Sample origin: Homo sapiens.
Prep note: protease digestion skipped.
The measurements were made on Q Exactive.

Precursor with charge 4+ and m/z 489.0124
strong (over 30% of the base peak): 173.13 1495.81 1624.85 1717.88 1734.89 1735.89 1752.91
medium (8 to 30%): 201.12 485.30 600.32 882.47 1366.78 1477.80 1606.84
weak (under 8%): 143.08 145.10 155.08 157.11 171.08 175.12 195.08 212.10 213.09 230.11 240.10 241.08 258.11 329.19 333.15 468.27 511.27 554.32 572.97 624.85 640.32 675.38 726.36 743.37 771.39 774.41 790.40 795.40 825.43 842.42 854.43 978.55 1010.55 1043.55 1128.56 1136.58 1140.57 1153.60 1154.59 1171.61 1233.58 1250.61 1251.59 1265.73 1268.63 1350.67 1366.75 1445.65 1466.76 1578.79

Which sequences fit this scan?
SLQEETVRKGPAGDRGPR
Confidence: 99%

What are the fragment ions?
int. GP 155.08, y1-H2O 157.11, a2 173.13, y1 175.12, b2 201.12, int. QE-CO 230.11, int. QE-H2O 240.10, int. QE 258.11, y3 329.19, y4-NH3 468.27, y4 485.30, y5 600.32, y12-NH3 2+ 624.85, y6-NH3 640.32, y13-NH3 2+ 675.38, b14-NH3 2+ 726.36, y8 825.43, y9 882.47, y10 1010.55, y12 1265.73, y13 1366.78, y14-H2O 1477.80, y14 1495.81, b15-H2O 1606.84, b15 1624.85, y16-H2O 1734.89, y16-NH3 1735.89, y16 1752.91